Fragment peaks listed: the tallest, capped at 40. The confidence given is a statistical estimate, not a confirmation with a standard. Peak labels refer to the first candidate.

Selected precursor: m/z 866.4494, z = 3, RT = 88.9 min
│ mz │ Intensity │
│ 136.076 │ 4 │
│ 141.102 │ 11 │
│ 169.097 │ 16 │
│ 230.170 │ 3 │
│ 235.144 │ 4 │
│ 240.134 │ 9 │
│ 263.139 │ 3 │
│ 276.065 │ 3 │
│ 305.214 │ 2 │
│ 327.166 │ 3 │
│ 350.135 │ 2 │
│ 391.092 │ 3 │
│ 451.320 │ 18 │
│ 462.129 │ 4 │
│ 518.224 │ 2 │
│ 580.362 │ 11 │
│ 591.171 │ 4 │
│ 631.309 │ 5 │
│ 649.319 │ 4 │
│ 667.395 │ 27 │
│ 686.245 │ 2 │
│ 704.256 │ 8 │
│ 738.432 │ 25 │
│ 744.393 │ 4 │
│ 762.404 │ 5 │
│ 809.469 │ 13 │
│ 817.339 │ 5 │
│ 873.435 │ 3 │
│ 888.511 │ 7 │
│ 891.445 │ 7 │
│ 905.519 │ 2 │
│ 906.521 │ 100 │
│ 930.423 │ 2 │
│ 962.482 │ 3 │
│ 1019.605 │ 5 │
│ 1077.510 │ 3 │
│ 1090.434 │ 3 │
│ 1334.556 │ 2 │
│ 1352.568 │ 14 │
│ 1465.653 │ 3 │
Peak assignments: y1 (451.320) | y2 (580.362) | y3 (667.395) | y4 (738.432) | y5 (809.469) | y6 (906.521) | y7 (1019.605) | b2 (263.139) | b6 (649.319) | b7 (762.404) | b8 (891.445) | b9 (962.482) | b10 (1077.510) | b12 (1352.568) | b13 (1465.653) | y6-H2O (888.511) | b5-H2O (518.224) | b6-H2O (631.309) | b7-H2O (744.393) | b8-H2O (873.435) | b12-H2O (1334.556) | a2 (235.144) | int(PA-CO) (141.102) | int(PA) (169.097) | int(PAA) (240.134) | int(DC(+57.02)) (276.065) | int(PAAS) (327.166) | int(YEG) (350.135) | int(DC(+57.02)D) (391.092) | int(ADC(+57.02)D) (462.129) | imm. Y (136.076) | whole tag (305.214)
Plausible peptides:
* VYEGSILEADC(+57.02)DILIPAASEK(+304.21), probability 0.99
Modifications: carbamidomethylation on C11 and a TMTpro tag on K21 | Calculated mass: 2596.3267 Da | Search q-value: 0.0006 | Protein match: Glutamate dehydrogenase 1, mitochondrial (Glud1, P10860) | Protein positions: 366-386 | Species: Rattus norvegicus | Stretches of unproven order: V1-Y2, E3-I6, C11-D12

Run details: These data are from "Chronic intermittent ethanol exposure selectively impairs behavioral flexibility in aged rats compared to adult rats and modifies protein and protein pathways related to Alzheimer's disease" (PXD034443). Species sampled: Rattus norvegicus. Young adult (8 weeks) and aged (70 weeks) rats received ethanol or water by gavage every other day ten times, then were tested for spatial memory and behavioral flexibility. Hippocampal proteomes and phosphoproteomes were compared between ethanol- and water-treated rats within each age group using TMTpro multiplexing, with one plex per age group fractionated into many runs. Sample conditions: material: hippocampus; time: young adult (8 weeks old at start); tmt mix: ethanol gavage and water gavage rats; fraction: 14. For digestion, trypsin was used. Which instrument? Q Exactive HF.